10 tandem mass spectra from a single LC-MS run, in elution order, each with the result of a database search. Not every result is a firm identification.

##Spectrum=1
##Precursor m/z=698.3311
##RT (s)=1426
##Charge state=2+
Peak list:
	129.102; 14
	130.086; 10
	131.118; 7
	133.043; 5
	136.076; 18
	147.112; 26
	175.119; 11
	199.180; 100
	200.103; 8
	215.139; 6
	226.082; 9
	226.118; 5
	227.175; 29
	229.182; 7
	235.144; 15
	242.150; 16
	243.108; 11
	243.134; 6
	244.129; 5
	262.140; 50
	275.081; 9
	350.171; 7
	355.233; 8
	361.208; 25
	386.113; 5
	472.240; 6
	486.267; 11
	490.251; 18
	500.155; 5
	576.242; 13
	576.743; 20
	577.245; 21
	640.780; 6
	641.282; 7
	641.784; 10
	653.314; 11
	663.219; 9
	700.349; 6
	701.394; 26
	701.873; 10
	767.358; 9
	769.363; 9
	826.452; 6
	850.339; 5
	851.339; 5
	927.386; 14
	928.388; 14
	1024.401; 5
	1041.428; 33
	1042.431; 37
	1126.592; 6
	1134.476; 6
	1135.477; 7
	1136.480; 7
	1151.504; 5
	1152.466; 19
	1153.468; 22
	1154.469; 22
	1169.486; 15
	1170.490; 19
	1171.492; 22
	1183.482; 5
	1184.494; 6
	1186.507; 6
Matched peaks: 147.112 is y1 +K; 262.140 is y2 +D; 361.208 is y3 +V; 490.251 is y4 +E; 653.314 is y5 +Y; 767.358 is y6 +N; 927.386 is y7 +C(+57.02); 1041.428 is y8 +N; 1169.486 is y9 +Q; 641.784 is y10++ +L; 227.175 is b2 +LL; 355.233 is b3 +Q; 129.102 is y1-H2O; 130.086 is y1-NH3; 244.129 is y2-H2O; 472.240 is y4-H2O; 1024.401 is y8-NH3; 1152.466 is y9-NH3; 576.242 is y9-H2O++; 199.180 is a2; 242.150 is internal-LQ; 243.108 is internal-QN; 275.081 is internal-NC(+57.02); 133.043 is Imm-C(cam); 136.076 is Imm-Y; 928.388 is y7 iso1; 1042.431 is y8 iso1; 1153.468 is y9-NH3 iso1; 1154.469 is y9-NH3 iso2; 1170.490 is y9 iso1; 1171.492 is y9 iso2
Proposed sequence: LLQNC(+57.02)NYEVDK
Confidence in the match: 0.99
Calculated monoisotopic mass: 1394.6500 Da
Mass error: -1.7 ppm
Stretches of unproven order: none

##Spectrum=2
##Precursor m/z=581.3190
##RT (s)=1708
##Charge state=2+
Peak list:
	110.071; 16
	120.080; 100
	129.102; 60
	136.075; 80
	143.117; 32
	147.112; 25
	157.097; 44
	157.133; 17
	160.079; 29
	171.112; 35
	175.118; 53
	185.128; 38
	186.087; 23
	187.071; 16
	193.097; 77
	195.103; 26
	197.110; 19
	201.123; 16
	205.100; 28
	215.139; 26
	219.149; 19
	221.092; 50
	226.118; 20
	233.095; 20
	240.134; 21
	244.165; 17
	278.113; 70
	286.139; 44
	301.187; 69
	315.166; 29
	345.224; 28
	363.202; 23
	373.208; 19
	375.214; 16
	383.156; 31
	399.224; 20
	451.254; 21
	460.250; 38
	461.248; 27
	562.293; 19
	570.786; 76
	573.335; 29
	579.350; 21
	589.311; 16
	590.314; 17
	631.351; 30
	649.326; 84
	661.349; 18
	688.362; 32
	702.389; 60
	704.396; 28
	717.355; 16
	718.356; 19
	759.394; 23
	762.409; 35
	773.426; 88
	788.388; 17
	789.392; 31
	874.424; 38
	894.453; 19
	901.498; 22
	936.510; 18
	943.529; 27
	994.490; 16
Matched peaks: 175.118 is y1 +R; 461.248 is y5; 562.293 is y6 +T; 649.326 is y7 +S; 762.409 is y8 +L; 157.097 is b2 +GV; 286.139 is b3 +E; 399.224 is b4 +L; 129.102 is a2
Proposed sequence: GVELLSTGGTAR as its M+1 isotope
Confidence in the match: 0.90
Calculated monoisotopic mass: 1159.6197 Da
Stretches of unproven order: G1-V2, G8-A11

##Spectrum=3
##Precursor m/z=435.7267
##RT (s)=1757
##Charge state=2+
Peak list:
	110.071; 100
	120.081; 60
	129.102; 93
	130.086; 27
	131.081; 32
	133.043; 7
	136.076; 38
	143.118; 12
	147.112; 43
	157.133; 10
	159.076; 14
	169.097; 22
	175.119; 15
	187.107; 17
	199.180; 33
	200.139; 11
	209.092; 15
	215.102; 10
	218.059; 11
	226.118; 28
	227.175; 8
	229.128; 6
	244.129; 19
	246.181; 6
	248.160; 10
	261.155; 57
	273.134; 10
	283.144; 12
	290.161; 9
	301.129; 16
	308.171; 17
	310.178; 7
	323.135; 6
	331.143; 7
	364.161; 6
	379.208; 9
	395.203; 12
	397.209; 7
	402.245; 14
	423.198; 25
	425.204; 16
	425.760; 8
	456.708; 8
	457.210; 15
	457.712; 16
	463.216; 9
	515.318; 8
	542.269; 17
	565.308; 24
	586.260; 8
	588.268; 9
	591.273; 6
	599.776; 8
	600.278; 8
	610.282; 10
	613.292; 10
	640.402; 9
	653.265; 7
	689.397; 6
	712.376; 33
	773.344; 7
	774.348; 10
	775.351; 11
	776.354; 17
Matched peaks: 175.119 is y1 +R; 402.245 is y3 +NL; 565.308 is y4 +Y; 712.376 is y5 +F; 159.076 is b2 +SA; 131.081 is a2; 120.081 is Imm-F; 136.076 is Imm-Y
Proposed sequence: SAFYNLR
Confidence in the match: 0.50

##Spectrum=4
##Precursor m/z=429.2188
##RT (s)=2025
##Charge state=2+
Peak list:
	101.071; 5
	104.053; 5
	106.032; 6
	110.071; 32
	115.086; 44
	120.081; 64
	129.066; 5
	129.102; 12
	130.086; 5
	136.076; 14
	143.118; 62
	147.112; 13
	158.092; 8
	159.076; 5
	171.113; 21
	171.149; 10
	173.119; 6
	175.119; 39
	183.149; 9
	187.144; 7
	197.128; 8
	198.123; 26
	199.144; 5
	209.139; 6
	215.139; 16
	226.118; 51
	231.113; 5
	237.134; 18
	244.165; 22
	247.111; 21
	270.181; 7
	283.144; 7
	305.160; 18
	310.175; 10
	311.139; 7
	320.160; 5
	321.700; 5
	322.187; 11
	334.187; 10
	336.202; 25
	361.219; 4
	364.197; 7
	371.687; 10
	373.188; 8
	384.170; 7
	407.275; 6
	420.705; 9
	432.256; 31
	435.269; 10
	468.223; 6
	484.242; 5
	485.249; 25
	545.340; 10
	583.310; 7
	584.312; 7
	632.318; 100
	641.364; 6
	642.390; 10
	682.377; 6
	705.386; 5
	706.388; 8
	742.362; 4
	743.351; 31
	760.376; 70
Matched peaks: 175.119 is y1 +R; 322.187 is y2 +F; 485.249 is y3 +Y; 632.318 is y4 +F; 129.066 is b2 +GA; 226.118 is b3 +P; 373.188 is b4 +F; 158.092 is y1-NH3; 305.160 is y2-NH3; 468.223 is y3-NH3; 101.071 is a2; 198.123 is a3; 420.705 is precursor-NH3++; 120.081 is Imm-F; 136.076 is Imm-Y
Proposed sequence: GAPFYFR
Confidence in the match: 0.95
Calculated monoisotopic mass: 856.4232 Da
Mass error: -0.1 ppm
Stretches of unproven order: G1-A2

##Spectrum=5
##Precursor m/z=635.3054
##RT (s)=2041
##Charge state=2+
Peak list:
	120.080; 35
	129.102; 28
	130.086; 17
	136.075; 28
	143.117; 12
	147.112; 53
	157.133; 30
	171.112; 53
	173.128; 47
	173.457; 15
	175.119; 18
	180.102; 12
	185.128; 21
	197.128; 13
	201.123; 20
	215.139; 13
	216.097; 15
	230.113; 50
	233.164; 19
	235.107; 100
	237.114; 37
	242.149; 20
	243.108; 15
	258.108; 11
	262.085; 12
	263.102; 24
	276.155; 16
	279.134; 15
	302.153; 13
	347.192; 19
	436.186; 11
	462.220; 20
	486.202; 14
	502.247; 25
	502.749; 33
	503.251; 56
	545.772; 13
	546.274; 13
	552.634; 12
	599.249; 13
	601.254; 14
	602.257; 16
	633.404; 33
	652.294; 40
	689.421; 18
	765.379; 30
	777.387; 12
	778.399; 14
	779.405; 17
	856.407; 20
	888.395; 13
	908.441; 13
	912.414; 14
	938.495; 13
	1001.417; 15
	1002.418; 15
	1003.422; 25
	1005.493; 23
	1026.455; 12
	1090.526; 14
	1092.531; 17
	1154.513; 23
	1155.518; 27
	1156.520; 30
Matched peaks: 147.112 is y1 +K; 1156.520 is y13; 171.112 is b2 +LG; 242.149 is b3 +A; 1026.455 is b12; 129.102 is y1-H2O; 130.086 is y1-NH3; 143.117 is a2
Proposed sequence: LGADADSANPGGPK
Confidence in the match: 0.50

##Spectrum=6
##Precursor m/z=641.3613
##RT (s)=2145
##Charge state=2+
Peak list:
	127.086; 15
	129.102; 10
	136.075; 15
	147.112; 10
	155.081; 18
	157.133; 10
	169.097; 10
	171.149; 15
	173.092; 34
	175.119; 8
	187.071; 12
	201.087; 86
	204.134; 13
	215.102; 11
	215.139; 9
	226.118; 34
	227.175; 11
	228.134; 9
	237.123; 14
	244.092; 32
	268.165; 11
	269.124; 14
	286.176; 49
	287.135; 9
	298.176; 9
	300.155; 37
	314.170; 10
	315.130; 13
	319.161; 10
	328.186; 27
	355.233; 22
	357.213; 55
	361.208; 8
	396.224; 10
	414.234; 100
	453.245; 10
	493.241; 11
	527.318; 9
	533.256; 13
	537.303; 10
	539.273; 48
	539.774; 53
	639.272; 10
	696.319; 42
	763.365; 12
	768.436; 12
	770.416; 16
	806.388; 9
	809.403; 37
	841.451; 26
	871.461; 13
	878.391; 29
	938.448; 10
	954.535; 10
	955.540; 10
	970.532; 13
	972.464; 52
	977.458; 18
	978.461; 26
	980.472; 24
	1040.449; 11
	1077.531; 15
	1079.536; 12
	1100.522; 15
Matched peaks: 147.112 is y1 +K; 770.416 is y7; 841.451 is y8 +A; 954.535 is y9 +L; 215.102 is b2 +VD; 328.186 is b3 +L; 129.102 is y1-H2O; 955.540 is y9 iso1
Proposed sequence: VDLLAASLTHNK
Confidence in the match: 0.90
Calculated monoisotopic mass: 1280.7089 Da
Mass error: -0.6 ppm
Stretches of unproven order: V1-D2, A6-N11

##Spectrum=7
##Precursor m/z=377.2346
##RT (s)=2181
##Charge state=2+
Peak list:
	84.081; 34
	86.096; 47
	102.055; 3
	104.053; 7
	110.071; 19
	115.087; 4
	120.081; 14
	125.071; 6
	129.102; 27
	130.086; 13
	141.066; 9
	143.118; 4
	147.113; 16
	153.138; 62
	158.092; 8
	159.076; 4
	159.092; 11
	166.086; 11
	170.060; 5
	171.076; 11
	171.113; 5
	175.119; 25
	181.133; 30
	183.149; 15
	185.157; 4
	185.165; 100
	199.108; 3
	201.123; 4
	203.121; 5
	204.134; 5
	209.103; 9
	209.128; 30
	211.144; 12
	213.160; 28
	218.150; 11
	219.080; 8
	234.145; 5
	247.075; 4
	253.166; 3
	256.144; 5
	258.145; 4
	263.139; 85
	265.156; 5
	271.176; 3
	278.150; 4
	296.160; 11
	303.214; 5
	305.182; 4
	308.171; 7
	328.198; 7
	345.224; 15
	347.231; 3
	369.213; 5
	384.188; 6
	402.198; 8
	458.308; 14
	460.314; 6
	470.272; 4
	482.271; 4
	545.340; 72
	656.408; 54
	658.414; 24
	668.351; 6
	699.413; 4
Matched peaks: 175.119 is y1 +R; 199.108 is b2 +TP; 369.213 is b4 +GI; 158.092 is y1-NH3; 271.176 is y2-NH3; 171.113 is a2; 86.096 is Imm-L/I
Proposed sequence: TPGIPLR
Confidence in the match: 0.60

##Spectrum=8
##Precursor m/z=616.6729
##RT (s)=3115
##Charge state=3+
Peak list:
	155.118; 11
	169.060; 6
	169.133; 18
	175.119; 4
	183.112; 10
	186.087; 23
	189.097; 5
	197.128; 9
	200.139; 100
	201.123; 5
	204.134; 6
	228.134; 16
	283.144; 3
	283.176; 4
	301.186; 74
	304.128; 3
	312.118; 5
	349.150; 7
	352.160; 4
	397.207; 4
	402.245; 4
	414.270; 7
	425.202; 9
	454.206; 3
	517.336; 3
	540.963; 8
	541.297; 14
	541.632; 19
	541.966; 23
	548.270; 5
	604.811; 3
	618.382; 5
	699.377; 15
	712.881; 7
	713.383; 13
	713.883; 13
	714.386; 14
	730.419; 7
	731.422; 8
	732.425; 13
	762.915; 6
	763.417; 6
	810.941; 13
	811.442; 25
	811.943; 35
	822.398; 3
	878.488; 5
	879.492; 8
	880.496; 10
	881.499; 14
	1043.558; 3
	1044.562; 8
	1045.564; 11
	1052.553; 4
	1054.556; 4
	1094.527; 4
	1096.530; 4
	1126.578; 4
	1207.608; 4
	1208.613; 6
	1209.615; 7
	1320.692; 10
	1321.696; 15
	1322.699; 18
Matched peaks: 204.134 is y2 +GK; 301.186 is y3 +P; 414.270 is y4 +L; 1052.553 is y9; 712.881 is y13++; 810.941 is y15++ +PV; 540.963 is y15+++; 228.134 is b2 +NI; 283.176 is y3-H2O; 200.139 is a2; 541.297 is y15+++ iso1; 541.632 is y15+++ iso2; 541.966 is y15+++ iso3; 811.442 is y15++ iso1; 811.943 is y15++ iso2
Proposed sequence: NIPVGTTIHC(+57.02)VEILPGK
Confidence in the match: 0.90
Calculated monoisotopic mass: 1846.9975 Da
Mass error: -0.3 ppm
Stretches of unproven order: N1-I2, P3-V4, G5-I8, H9-I13, G16-K17

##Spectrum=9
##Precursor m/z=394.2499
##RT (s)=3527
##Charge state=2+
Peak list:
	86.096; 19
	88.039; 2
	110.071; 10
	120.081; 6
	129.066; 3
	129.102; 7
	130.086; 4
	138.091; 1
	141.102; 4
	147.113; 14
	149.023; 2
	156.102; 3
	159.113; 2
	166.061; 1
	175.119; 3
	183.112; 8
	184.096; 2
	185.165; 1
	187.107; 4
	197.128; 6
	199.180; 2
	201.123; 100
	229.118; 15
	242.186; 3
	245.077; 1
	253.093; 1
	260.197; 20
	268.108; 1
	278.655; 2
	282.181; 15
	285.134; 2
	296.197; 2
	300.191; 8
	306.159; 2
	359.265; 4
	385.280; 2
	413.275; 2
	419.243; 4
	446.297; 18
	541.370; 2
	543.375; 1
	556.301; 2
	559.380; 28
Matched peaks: 147.113 is y1 +K; 260.197 is y2 +L; 359.265 is y3 +V; 446.297 is y4 +S; 559.380 is y5 +L; 229.118 is b2 +DL; 129.102 is y1-H2O; 130.086 is y1-NH3; 242.186 is y2-H2O; 541.370 is y5-H2O; 88.039 is a1; 201.123 is a2; 159.113 is internal-SV-CO; 187.107 is internal-SV; 282.181 is internal-LSV-H2O; 300.191 is internal-LSV; 413.275 is internal-LLSV; 86.096 is Imm-L/I
Proposed sequence: DLLSVLK
Confidence in the match: 0.99
Calculated monoisotopic mass: 786.4851 Da
Mass error: +0.2 ppm
Stretches of unproven order: D1-L2

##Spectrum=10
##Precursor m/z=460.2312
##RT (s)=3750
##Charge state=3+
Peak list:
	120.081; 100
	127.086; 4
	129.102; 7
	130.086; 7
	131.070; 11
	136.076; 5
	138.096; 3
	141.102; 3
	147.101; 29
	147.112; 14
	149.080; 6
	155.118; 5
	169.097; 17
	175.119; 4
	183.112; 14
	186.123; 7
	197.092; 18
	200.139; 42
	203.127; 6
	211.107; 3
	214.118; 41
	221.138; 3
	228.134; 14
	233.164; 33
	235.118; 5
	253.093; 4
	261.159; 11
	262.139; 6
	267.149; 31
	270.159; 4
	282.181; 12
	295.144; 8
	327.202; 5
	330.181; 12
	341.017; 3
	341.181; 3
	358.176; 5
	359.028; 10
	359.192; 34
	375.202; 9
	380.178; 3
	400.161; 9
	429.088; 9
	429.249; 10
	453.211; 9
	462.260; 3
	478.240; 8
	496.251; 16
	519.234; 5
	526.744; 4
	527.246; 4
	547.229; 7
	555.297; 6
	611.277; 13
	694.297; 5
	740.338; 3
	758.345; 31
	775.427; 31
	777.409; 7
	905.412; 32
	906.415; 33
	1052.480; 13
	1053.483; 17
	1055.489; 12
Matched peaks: 147.112 is y1 +K; 262.139 is y2 +D; 359.192 is y3 +P; 496.251 is y4 +H; 611.277 is y5 +D; 758.345 is y6 +F; 905.412 is y7 +F; 453.211 is y7++; 1052.480 is y8 +F; 526.744 is y8++; 214.118 is b2 +VN; 327.202 is b3 +L; 129.102 is y1-H2O; 130.086 is y1-NH3; 341.181 is y3-H2O; 478.240 is y4-H2O; 740.338 is y6-H2O; 197.092 is b2-NH3; 186.123 is a2; 200.139 is internal-NL-CO; 228.134 is internal-NL; 233.164 is internal-LF-CO; 235.118 is internal-HP; 253.093 is internal-DH; 261.159 is internal-LF; 267.149 is internal-FF-CO; 295.144 is internal-FF; 375.202 is internal-NLF; 400.161 is internal-FDH; 547.229 is internal-FFDH; 555.297 is internal-LFFF; 120.081 is Imm-F; 527.246 is y8++ iso1; 906.415 is y7 iso1; 1053.483 is y8 iso1
Proposed sequence: VNLFFFDHPDK
Confidence in the match: 0.99
Calculated monoisotopic mass: 1377.6717 Da
Mass error: +0.0 ppm
Stretches of unproven order: V1-N2

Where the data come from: For digestion, trypsin was used. Tandem mass spectra were obtained on Orbitrap Fusion by means of HCD fragmentation.